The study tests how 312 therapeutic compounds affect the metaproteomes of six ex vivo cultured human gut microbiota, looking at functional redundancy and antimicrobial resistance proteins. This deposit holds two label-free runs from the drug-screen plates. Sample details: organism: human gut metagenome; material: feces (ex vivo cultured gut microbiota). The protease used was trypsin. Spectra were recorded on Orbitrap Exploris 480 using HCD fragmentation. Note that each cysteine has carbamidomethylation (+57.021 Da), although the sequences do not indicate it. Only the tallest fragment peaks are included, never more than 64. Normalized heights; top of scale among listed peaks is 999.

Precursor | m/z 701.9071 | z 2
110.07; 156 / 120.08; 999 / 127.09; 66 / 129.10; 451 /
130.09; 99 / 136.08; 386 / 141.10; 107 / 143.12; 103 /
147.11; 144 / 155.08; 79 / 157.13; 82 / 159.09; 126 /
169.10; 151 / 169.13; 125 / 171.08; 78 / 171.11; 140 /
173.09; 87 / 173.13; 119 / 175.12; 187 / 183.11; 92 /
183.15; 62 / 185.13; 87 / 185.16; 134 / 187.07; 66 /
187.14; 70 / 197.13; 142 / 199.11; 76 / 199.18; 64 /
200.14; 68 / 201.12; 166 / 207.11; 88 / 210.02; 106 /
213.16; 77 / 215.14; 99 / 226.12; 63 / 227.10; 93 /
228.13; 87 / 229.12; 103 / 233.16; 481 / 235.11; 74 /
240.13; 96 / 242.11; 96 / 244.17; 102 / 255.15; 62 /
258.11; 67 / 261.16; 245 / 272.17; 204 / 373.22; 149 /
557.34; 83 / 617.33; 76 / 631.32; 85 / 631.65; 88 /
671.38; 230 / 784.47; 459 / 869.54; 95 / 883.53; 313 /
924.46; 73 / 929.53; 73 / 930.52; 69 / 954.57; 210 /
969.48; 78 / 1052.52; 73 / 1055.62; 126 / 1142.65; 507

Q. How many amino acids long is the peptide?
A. Its length is 13 residues.

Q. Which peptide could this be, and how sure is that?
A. LFSTAVLNALTPR (confidence 99%)

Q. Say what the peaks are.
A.
m/z 120.08: immonium F
m/z 143.12: int. AV-CO
m/z 155.08: int. TA-H2O
m/z 157.13: int. AL-CO
m/z 171.11: int. AV
m/z 173.09: int. TA
m/z 175.12: y1
m/z 185.13: int. AL
m/z 185.16: int. VL-CO
m/z 187.14: int. LT-CO
m/z 197.13: int. LT-H2O
m/z 199.11: int. TP
m/z 200.14: int. LN-CO
m/z 207.11: int. FS-CO
m/z 213.16: int. VL
m/z 215.14: int. LT
m/z 228.13: int. LN
m/z 233.16: a2
m/z 235.11: int. FS
m/z 255.15: y2-NH3
m/z 261.16: b2
m/z 272.17: y2
m/z 373.22: y3
m/z 557.34: y5
m/z 671.38: y6
m/z 784.47: y7
m/z 883.53: y8
m/z 954.57: y9
m/z 1055.62: y10
m/z 1142.65: y11

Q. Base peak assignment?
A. The peak at m/z 120.08 comes from immonium F, that is, the immonium ion of phenylalanine.

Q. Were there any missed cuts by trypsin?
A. No missed sites.

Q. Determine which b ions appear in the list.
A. b2.